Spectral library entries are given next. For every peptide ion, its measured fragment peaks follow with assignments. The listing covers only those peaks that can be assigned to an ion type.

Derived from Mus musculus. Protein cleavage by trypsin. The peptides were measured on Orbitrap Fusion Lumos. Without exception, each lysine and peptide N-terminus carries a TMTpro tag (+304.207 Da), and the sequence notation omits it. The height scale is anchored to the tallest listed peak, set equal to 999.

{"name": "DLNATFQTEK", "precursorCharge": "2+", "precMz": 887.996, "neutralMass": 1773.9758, "msms": [[420.2417,999,"b1"],[451.3199,726,"y1"],[647.3680,658,"b3"],[681.4102,547,"y3"],[718.4058,534,"b4"],[819.4536,479,"b5"],[305.2143,479,"tag ion"],[580.3624,366,"y2"],[809.4693,345,"y4"],[956.5366,337,"y5"],[1094.5789,318,"b7"],[966.5205,287,"b6"],[1057.5844,275,"y6"],[533.3257,262,"b2"],[801.4393,227,"b5-H2O"],[948.5130,198,"b6-H2O"],[791.4584,184,"y4-H2O"],[1324.6693,173,"b9"],[1195.6234,165,"b8"],[1128.6211,157,"y7"],[690.4113,155,"a4"],[1242.6631,146,"y8"],[1355.7490,144,"y9"],[938.5278,141,"y5-H2O"],[619.3726,106,"a3"],[505.3307,104,"a2"],[878.9889,90,"precursor-H2O++"],[1066.5875,87,"a7"],[1177.6134,57,"b8-H2O"],[1306.6600,51,"b9-H2O"],[1225.6479,51,"y8-NH3"],[562.3512,49,"y2-H2O"],[1077.5466,43,"b7-NH3"],[1039.5745,42,"y6-H2O"],[120.0806,42,"immonium F"],[1076.5709,34,"b7-H2O"],[276.1345,29,"internal-FQ"]]}
Assignment confidence: high, 99%

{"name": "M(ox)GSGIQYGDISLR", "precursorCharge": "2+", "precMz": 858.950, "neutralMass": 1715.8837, "msms": [[488.3184,999,"y4"],[1265.6459,396,"y12"],[175.1183,300,"y1"],[1165.5792,249,"b9-CH4SO"],[1121.5920,206,"y10"],[305.2136,187,"tag ion"],[830.4698,142,"b6-CH4SO"],[702.4091,128,"b5-CH4SO"],[766.4085,104,"b5"],[1208.6215,103,"y11"],[894.4658,99,"b6"],[375.2347,96,"y3"],[589.3253,96,"b4-CH4SO"],[823.4306,94,"y7"],[1229.5775,89,"b9"],[452.2485,81,"b1"],[951.4878,79,"y8"],[660.3686,73,"y6"],[358.2076,70,"y3-NH3"],[271.1755,68,"y2-NH3"],[288.2027,64,"y2"],[158.0918,63,"y1-NH3"],[993.5304,57,"b7-CH4SO"],[653.3231,56,"b4"],[464.1766,53,"internal-QYGD"],[532.3044,48,"b3-CH4SO"],[934.4637,47,"y8-NH3"],[445.2725,40,"b2-CH4SO"],[806.4056,40,"y7-NH3"],[336.1181,39,"internal-YGD"],[136.0755,38,"immonium Y"],[1365.6940,37,"b11-CH4SO"],[1064.5754,35,"y9"],[1278.6622,33,"b10-CH4SO"],[603.3428,31,"y5"],[738.4166,30,"a5"],[568.3112,29,"a3"],[1191.5989,28,"y11-NH3"],[1057.5256,28,"b7"],[877.4368,28,"b6-NH3"],[1247.6262,27,"y12-H2O"],[315.1636,27,"internal-GSGI"],[112.0865,27,"immonium R-NH3"]]}
Assignment confidence: high, 99%

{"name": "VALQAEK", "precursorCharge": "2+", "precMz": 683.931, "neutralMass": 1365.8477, "msms": [[404.2816,999,"b1"],[963.5748,722,"y6"],[475.3184,660,"b2"],[451.3183,564,"y1"],[651.3975,562,"y3"],[716.4600,544,"b4"],[588.4025,542,"b3"],[779.4549,446,"y4"],[305.2132,397,"tag ion"],[376.2866,395,"a1"],[892.5391,350,"y5"],[580.3601,346,"y2"],[916.5389,340,"b6"],[787.4962,310,"b5"],[560.4073,88,"a3"],[761.4437,84,"y4-H2O"],[688.4636,73,"a4"],[447.3238,47,"a2"],[888.5453,47,"a6"],[562.3495,45,"y2-H2O"],[674.9230,43,"precursor-H2O++"],[946.5536,36,"y6-NH3"],[313.1856,32,"internal-ALQ"],[759.4980,25,"a5"],[384.2217,21,"internal-ALQA"],[633.3854,20,"y3-H2O"],[242.1490,15,"internal-LQ"]]}
Assignment confidence: high, 99%